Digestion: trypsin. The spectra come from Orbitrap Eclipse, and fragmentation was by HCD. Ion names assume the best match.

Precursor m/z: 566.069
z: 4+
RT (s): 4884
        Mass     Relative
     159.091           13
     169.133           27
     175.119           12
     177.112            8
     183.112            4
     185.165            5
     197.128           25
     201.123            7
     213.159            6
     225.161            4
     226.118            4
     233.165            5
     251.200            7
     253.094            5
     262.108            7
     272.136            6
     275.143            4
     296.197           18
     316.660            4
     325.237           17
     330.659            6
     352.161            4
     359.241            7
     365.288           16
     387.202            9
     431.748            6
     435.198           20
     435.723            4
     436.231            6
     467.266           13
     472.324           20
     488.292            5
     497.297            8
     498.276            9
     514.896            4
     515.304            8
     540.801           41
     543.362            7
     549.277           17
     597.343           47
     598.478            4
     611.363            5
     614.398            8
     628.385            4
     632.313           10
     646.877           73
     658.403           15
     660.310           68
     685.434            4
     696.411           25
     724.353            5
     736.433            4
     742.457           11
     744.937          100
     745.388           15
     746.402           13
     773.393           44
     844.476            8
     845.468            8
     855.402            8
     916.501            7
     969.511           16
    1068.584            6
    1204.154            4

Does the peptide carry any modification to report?
None.

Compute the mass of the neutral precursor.
2260.247 Da, i.e. (m/z − 1.00728) × 4.

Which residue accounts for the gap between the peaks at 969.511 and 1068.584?
Observed difference: 99.073. Matching residue: valine (V). Residue mass: 99.068.

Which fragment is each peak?
175.119 y1 +R; 515.304 y4 +PRS; 628.385 y5 +L; 431.748 y7 2+ +SF; 467.266 y8 2+ +A; 540.801 y9 2+ +F; 597.343 y10 2+ +L; 646.877 y11 2+ +V; 696.411 y12 2+ +V; 744.937 y13 2+ +P; 272.136 b2 +DR; 435.198 b3 +Y; 660.310 b5 +PQ; 330.659 b5 2+; 773.393 b6 +L; 387.202 b6 2+; 435.723 b7 2+ +P; 969.511 b8 +V; 1068.584 b9 +V; 497.297 y4-H2O; 498.276 y4-NH3; 611.363 y5-NH3; 844.476 y7-H2O; 845.468 y7-NH3; 916.501 y8-NH3; 632.313 a5; 169.133 internal PV-CO; 185.165 internal VL-CO; 197.128 internal PV; 213.159 internal VL; 226.118 internal PQ; 296.197 internal PVV

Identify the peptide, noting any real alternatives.
DRYPQLPVVLFASFLPRSR (99%)

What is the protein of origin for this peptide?
Guanine nucleotide-binding protein-like 1 (Ns4, Q9VIJ9), residues 230 to 248.

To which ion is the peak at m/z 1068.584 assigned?
At m/z 1068.584: b9, corresponding to the first 9 residues (DRYPQLPVV), charge 1+.

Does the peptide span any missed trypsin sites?
Uncut after R2 and R17; total 2.

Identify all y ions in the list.
y1, y4, y5, y7, y8, y9, y10, y11, y12 and y13.